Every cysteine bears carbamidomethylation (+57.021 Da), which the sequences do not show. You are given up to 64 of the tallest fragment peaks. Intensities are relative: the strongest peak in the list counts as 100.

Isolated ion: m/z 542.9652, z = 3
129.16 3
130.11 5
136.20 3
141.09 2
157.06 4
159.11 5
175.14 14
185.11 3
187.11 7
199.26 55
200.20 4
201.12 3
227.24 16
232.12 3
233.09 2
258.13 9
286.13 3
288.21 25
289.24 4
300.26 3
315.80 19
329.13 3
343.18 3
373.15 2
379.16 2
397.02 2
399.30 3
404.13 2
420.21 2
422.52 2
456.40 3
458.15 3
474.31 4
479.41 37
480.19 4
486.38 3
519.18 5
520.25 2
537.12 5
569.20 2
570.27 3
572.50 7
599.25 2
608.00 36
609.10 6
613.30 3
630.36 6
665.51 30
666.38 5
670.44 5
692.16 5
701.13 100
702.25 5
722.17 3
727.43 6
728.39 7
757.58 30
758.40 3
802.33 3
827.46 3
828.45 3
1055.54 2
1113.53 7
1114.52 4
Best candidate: LLADAADLVDRGELR 99%
Elemental formula: C69H119N21O24 | Monoisotopic mass: 1625.8737 Da | Intensity explained: 69% | Bond coverage: 10 of 14 | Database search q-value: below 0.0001 | Precursor neutral mass: 1625.874 Da | Order taken from the database: A6-D7, L8-D10, G12-E13
Peak assignments: y1 = 175.14; a2 = 199.26; b2 = 227.24; y2 = 288.21; y5++ = 315.80; y3-H2O = 399.30; y4 = 474.31; y8++ = 479.41; y10++ = 572.50; y11++ = 608.00; y5 = 630.36; y12++ = 665.51; y13++ = 701.13; y6-NH3 = 728.39; y14++ = 757.58

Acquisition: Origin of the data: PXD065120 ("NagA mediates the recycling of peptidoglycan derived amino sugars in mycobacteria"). In terms of species, the sample is from Mycolicibacterium smegmatis. Experimental condition: material: whole cells; medium: Middlebrook 7H9; time: mid-exponential phase (OD600 0.8); genotype: nagA deletion mutant. The protease here was trypsin. Note that the instrument was Orbitrap Fusion. Expect fragment mass errors of up to 0.5 m/z.